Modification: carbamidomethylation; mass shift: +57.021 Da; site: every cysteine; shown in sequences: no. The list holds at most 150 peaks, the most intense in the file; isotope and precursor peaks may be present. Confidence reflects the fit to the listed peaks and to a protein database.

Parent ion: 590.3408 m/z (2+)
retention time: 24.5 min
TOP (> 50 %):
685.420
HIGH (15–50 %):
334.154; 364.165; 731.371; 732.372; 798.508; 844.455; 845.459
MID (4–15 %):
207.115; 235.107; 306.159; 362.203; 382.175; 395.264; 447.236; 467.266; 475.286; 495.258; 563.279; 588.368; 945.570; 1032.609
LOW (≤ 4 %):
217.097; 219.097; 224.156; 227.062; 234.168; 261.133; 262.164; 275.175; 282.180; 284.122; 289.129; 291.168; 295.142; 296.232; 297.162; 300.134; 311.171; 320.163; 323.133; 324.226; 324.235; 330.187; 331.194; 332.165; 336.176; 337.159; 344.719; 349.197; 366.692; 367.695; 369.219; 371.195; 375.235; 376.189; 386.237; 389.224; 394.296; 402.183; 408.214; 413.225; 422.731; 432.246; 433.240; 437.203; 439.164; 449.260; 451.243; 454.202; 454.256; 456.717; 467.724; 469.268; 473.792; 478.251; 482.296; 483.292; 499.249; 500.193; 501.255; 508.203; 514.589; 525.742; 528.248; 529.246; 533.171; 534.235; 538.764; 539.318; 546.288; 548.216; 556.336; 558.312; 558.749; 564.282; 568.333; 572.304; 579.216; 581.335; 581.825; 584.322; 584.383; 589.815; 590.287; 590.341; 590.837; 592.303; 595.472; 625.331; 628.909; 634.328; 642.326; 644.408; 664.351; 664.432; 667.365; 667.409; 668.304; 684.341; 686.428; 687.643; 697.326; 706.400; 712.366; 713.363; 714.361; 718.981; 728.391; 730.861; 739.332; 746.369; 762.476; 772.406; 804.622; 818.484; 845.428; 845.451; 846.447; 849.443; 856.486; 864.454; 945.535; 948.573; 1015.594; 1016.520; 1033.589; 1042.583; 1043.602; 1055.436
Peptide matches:
- FSFLPIIASGK (confident)
Modifications: none | Formula: C58H90N12O14 | Precursor mass error: -2.5 ppm | Share of listed intensity explained: 46% | From protein: Xaa-Pro aminopeptidase (Amuc_1106, B2UR47) | Protein positions: 228-238 | Order not shown by the fragments: S9-K11
Assignments: y3 = 291.168 | y4 = 362.203 | y5 = 475.286 | y6 = 588.368 | y7 = 685.420 | y8 = 798.508 | y9 = 945.570 | y10 = 1032.609 | b2 = 235.107 | b3 = 382.175 | b4 = 495.258 | b5 = 592.303 | b7 = 818.484 | y7-H2O = 667.409 | b2-H2O = 217.097 | b3-H2O = 364.165 | a2 = 207.115 | a4 = 467.266 | precursor-H2O++ = 581.335 | precursor-NH3++ = 581.825 | precursor++ = 590.341 | internal LPI = 324.226 | internal PIIA = 395.264 | internal PIIAS = 482.296 | internal PIIASG = 539.318 | y7 iso1 = 686.428
Looks chimeric with: FWLPAMLDGK/2 at m/z 589.30, with b2 = 334.154 | y4 = 432.246 | b3 = 447.236 | y7 = 731.371 | b6 = 746.369 | y8 = 844.455

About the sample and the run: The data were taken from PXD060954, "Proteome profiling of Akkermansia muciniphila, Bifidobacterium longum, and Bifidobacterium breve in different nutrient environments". The sample is from Akkermansia muciniphila ATCC BAA-835. Recorded for this sample: strain: ATCC BAA-835; treatment: monoculture; medium: BHI base medium; material: cell pellet; time: 24 h. Protein digestion was performed with trypsin. Data were collected on timsTOF Pro.